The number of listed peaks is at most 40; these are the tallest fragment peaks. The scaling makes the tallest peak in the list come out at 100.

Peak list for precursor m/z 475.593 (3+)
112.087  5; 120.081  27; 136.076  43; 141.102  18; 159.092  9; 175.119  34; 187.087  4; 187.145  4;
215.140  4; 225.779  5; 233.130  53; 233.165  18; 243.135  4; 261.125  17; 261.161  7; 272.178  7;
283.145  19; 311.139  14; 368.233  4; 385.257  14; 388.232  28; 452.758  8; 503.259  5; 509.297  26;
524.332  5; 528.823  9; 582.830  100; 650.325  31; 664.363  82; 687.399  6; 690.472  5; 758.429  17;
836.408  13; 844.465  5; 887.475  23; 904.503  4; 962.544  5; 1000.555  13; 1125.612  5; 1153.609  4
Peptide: PYFLEAYRPLR
Posterior probability: 0.99
Modified residues: none; Elemental formula: C69H101N17O16; Monoisotopic mass: 1423.7612 Da; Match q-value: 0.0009
Annotation: R-NH3 immonium (112.087) | F immonium (120.081) | Y immonium (136.076) | y1 (175.119) | int. LE-CO (215.140) | a2 (233.130) | int. FL-CO (233.165) | int. LE (243.135) | b2 (261.125) | int. FL (261.161) | int. YF-CO (283.145) | int. YF (311.139) | y3-NH3 (368.233) | y3 (385.257) | y6++ (388.232) | y7++ (452.758) | y8++ (509.297) | y4-NH3 (524.332) | y9++ (582.830) | b5 (650.325) | y10++ (664.363) | y5-NH3 (687.399) | y6-NH3 (758.429) | y7-NH3 (887.475) | y7 (904.503) | y8-NH3 (1000.555)

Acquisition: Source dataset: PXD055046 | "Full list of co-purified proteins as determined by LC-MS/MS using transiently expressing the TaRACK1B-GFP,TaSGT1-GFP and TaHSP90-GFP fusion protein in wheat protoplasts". The sample was sourced from Triticum aestivum. The sample: material: protoplasts; genotype: transient expression of TaSGT1-GFP; treatment: bait TaSGT1-GFP; time: 16 h after transfection; extract: immunoprecipitation eluate. The sample was digested using trypsin. Acquired with HCD fragmentation.